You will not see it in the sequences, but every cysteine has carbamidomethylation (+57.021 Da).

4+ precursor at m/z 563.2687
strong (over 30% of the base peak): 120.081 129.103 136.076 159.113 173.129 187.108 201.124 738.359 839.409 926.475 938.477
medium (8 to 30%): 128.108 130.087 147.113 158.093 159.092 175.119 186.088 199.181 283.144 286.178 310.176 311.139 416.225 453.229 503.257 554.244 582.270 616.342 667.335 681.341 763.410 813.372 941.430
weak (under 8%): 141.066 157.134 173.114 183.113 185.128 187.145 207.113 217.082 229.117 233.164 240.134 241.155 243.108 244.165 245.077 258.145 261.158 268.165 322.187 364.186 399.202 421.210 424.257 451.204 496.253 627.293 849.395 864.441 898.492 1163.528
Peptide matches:
1. IKQDTEDEKYGEFLDEYK (prob. 0.90)
Modifications: none | Chemical formula: C100H148N22O37 | Bond coverage: 5 of 17 | Observed mass: 2249.046 Da | Residues the ladder does not order: I1-K9, Y10-F13, D15-E16
Fragment annotation:
y1-18	129.103
Imm-Y	136.076
Imm-F	120.081
y9^2	582.270
y2	310.176
y4	554.244
y1	147.113
b8-18	941.430
y1-17	130.087
b7-17	813.372
y5	667.335
y3-18	421.210
y9	1163.528

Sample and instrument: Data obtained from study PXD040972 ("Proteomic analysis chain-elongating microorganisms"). A chain-elongating enrichment culture dominated by Clostridium kluyveri was grown in batch bioreactors with ethanol as the only substrate (or with added acetate or butyrate) to test whether the catabolic stoichiometry shifts, for example to direct ethanol-to-hexanoate conversion. Whole-cell shotgun proteomics compared biomass from the inoculum with samples taken at the start of later metabolic phases of the ethanol-only batch, each injected in technical replicate. The enzyme used for digestion was trypsin. The instrument was Q Exactive, and the fragmentation method was HCD.